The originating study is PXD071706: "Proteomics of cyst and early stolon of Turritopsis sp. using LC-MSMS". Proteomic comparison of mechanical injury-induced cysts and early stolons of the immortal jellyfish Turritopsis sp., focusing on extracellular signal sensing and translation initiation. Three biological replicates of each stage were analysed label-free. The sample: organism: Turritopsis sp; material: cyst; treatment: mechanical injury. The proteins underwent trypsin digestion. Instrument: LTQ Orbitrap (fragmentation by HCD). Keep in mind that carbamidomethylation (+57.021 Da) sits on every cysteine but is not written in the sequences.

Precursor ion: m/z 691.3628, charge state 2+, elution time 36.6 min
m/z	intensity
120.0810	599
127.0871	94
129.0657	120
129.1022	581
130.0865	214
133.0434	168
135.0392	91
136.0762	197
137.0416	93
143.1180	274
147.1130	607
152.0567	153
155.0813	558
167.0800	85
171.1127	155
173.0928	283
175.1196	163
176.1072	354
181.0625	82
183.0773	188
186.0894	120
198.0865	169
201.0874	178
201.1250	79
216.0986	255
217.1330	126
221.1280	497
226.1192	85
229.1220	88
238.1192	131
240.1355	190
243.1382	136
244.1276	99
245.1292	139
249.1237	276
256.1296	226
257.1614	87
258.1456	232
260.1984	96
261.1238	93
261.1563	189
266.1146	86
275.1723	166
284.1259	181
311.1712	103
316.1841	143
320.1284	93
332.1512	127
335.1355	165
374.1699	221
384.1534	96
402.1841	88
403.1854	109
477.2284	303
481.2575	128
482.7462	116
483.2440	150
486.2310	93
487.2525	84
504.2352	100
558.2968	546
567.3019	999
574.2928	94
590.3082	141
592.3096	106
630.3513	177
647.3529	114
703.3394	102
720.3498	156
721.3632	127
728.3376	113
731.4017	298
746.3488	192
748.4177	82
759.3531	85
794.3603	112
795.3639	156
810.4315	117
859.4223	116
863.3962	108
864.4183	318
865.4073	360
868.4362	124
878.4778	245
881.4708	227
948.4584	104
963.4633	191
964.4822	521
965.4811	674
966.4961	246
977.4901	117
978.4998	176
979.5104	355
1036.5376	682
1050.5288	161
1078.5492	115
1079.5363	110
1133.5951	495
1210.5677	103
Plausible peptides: {"FTPGTFTNQIQK": "secure, 99%"}
PTMs: none | Formula: C63H96N16O19 | Calculated mass: 1380.7038 Da | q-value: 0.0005
Peaks accounted for: 120.0810 [immonium F], 129.1022 [y1-H2O], 130.0865 [y1-NH3], 147.1130 [y1], 221.1280 [a2], 238.1192 [internal TPG-H2O], 249.1237 [b2], 256.1296 [internal TPG], 257.1614 [y2-H2O], 258.1456 [y2-NH3], 275.1723 [y2], 481.2575 [y8-H2O++], 486.2310 [b5-H2O], 504.2352 [b5], 558.2968 [y10-H2O++], 567.3019 [y10++], 630.3513 [y5], 731.4017 [y6], 878.4778 [y7], 979.5104 [y8], 1036.5376 [y9], 1133.5951 [y10]